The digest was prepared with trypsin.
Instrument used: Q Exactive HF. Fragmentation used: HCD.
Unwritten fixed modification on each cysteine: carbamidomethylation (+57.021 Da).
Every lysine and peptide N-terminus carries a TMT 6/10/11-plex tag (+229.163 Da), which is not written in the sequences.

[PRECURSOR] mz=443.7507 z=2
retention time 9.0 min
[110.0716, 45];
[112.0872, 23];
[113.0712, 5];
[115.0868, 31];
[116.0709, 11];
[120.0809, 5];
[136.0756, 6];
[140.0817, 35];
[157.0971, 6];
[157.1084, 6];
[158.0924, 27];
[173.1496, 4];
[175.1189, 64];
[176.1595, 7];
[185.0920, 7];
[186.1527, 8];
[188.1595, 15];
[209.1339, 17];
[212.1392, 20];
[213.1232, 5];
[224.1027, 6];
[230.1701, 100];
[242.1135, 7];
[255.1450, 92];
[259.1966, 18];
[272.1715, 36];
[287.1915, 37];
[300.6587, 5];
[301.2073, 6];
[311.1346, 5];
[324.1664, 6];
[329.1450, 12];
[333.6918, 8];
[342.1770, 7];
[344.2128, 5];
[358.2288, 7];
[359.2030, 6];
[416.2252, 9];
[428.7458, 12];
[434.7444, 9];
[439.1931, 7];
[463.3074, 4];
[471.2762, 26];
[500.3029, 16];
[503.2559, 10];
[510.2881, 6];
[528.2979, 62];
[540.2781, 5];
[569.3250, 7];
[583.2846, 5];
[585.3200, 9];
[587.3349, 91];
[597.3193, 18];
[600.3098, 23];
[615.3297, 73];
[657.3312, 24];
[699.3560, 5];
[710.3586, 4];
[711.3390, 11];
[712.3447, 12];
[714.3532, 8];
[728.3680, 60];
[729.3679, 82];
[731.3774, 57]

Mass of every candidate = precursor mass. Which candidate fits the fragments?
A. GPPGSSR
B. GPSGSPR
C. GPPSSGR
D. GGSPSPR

Choice B (GPSGSPR). In terms of matched b and y ions, the counts are 5 for A, 11 for B, 5 for C and 9 for D.

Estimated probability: 99%
Interpreted peaks:
imm. R-NH3: 112.0872
y1-H2O: 157.1084
y1-NH3: 158.0924
y1: 175.1189
internal PSG-H2O: 224.1027
intact tag: 230.1701
internal PSG: 242.1135
y2-NH3: 255.1450
a1: 259.1966
y2: 272.1715
b1: 287.1915
y6++: 300.6587
internal PSGS: 329.1450
y3-NH3: 342.1770
y3: 359.2030
y4: 416.2252
prec-H2O++: 434.7444
b3: 471.2762
a4: 500.3029
y5: 503.2559
b4-H2O: 510.2881
b4: 528.2979
y6-NH3: 583.2846
a5: 587.3349
b5-H2O: 597.3193
y6: 600.3098
b5: 615.3297